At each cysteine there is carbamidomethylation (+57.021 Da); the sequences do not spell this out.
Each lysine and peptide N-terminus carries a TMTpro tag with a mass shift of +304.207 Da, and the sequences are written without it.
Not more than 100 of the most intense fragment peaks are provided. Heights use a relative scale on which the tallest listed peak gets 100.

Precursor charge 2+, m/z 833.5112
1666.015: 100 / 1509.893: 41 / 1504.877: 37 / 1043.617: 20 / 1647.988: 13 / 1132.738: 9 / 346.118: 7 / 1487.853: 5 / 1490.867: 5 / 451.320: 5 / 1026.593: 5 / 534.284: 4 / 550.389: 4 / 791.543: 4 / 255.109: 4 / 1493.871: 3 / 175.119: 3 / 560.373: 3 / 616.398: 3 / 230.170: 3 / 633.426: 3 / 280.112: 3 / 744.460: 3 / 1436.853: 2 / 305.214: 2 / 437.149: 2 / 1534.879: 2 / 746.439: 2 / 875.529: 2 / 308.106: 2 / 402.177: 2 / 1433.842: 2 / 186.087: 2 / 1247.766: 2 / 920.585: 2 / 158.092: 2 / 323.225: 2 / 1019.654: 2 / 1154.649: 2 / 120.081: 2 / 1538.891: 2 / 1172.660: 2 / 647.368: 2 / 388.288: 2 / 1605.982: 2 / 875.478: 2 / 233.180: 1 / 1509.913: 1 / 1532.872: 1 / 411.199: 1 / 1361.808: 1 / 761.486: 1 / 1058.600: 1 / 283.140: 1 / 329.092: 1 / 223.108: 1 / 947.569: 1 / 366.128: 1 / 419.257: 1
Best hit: NDLVEALKR, probability 90%
PTMs: only the fixed ones | Molecular formula: C61[13C]14H130N16[15N]4O21 | Mass error: +0.5 ppm | Share of listed intensity explained: 39% | Cleavages seen: 6 of 8 | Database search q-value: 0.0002 | Source protein: F-actin-capping protein subunit beta (Capzb, Q5XI32) | Residues: 260-268 | Species: Rattus norvegicus | Neutral mass: 1665.008 Da | Order not shown by the fragments: A6-K8
What each peak is:
  175.119 y1
  791.543 y4
  920.585 y5
  1019.654 y6
  1132.738 y7
  1247.766 y8
  419.257 b1
  534.284 b2
  647.368 b3
  746.439 b4
  875.478 b5
  158.092 y1-NH3
  1666.015 precursor
  305.214 intact tag

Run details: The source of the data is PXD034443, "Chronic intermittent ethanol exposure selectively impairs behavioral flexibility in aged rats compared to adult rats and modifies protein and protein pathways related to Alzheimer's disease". Species of origin: Rattus norvegicus. Hippocampus homogenized in 8 M urea/HEPES by sonication, reduced with TCEP, alkylated with iodoacetamide, trypsin digested; TMTpro labelled, fractionated, phosphopeptides enriched for phospho runs; analysed on Q Exactive HF. Sample details: material: hippocampus; time: young adult (8 weeks old at start); tmt mix: ethanol gavage and water gavage rats; fraction: 10. The peptides result from digestion with trypsin. The mass spectrometer used for acquisition was Q Exactive HF.